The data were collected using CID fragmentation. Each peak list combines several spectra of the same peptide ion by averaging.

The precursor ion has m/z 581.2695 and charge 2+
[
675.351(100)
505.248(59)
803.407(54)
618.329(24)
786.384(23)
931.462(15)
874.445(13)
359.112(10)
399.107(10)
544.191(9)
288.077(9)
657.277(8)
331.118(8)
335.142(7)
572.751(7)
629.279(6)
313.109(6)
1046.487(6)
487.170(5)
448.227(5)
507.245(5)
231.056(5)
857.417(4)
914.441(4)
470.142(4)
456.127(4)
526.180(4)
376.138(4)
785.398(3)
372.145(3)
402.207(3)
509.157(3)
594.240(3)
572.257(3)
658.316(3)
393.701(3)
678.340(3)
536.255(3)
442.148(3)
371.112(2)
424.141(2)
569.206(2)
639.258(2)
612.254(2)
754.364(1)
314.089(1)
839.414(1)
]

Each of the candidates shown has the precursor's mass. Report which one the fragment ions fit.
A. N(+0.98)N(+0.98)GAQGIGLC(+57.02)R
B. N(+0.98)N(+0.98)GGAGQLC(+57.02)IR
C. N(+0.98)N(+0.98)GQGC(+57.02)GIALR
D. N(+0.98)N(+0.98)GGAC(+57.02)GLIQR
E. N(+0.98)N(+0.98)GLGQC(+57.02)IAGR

Option A: N(+0.98)N(+0.98)GAQGIGLC(+57.02)R. Match counts for b and y ions: 16 for A, 6 for B, 5 for C, 5 for D and 5 for E.

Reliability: 99%
Peaks accounted for:
  231.056 b2
  288.077 b3
  331.118 a4
  335.142 y2
  359.112 b4
  372.145 int(N(+0.98)GAQ)
  402.207 y7++
  448.227 y3
  470.142 b5-NH3
  487.170 b5
  505.248 y4
  526.180 b6-H2O
  544.191 b6
  572.257 precursor-H2O++
  572.751 precursor-NH3++
  618.329 y5
  629.279 a7
  639.258 b7-H2O
  657.277 b7
  658.316 y6-NH3
  675.351 y6
  786.384 y7-NH3
  803.407 y7
  857.417 y8-NH3
  874.445 y8
  914.441 y9-NH3
  931.462 y9
  1046.487 y10